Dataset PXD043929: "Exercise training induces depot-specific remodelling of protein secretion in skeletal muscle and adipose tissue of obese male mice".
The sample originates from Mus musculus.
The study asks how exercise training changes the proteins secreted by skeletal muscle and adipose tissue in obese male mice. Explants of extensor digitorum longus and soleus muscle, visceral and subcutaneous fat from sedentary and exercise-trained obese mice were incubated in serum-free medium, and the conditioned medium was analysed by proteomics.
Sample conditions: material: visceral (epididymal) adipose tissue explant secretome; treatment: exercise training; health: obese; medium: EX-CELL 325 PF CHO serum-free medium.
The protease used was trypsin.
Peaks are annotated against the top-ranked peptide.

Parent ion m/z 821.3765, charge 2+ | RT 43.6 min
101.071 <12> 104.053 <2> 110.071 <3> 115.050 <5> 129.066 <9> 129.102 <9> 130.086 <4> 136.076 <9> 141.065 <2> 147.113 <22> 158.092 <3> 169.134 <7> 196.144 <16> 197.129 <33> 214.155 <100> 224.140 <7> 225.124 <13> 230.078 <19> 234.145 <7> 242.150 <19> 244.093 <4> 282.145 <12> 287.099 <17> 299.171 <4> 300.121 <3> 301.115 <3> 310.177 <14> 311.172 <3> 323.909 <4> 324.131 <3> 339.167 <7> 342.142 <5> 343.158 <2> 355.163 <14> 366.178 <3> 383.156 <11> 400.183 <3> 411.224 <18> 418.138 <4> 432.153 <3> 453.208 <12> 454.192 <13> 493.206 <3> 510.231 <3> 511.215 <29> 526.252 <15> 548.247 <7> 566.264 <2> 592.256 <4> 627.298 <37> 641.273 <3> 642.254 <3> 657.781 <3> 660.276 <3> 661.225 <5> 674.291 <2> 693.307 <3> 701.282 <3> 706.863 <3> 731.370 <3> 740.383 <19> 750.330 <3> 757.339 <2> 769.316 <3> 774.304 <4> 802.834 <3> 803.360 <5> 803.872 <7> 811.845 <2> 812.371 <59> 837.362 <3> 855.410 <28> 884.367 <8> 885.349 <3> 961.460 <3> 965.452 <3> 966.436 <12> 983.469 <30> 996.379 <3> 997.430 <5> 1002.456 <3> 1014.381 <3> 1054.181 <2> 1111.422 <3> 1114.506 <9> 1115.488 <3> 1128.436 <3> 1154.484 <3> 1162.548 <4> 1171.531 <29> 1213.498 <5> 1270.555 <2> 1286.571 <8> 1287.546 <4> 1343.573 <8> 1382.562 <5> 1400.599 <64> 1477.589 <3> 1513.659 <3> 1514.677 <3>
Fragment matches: {"147.113": "y1", "310.177": "y2", "411.224": "y3", "526.252": "y4", "627.298": "y5", "740.383": "y6", "855.410": "y7", "983.469": "y8", "1114.506": "y9", "1171.531": "y10", "1343.573": "y12", "1400.599": "y13", "757.339": "y14++", "242.150": "b2", "299.171": "b3", "129.102": "y1-H2O", "130.086": "y1-NH3", "965.452": "y8-H2O", "966.436": "y8-NH3", "224.140": "b2-H2O", "225.124": "b2-NH3", "282.145": "b3-NH3", "339.167": "b4-NH3", "453.208": "b5-H2O", "454.192": "b5-NH3", "510.231": "b6-H2O", "511.215": "b6-NH3", "641.273": "b7-H2O", "642.254": "b7-NH3", "885.349": "b9-NH3", "101.071": "a1", "214.155": "a2", "812.371": "prec-H2O++", "115.050": "internal GG", "230.078": "internal GGD", "244.093": "internal QD", "287.099": "internal GGDG", "432.153": "internal DGMQ", "104.053": "Imm-M", "136.076": "Imm-Y"}
Peptide call: QIGGDGMQDITDTYK 0.99
Modified residues: none
Chemical formula: C68H108N18O27S
Intensity explained: 71%
Bonds covered: 13 of 14
Protein's organism: Mus musculus
Observed mass: 1640.738 Da
Order taken from the database: G4-D5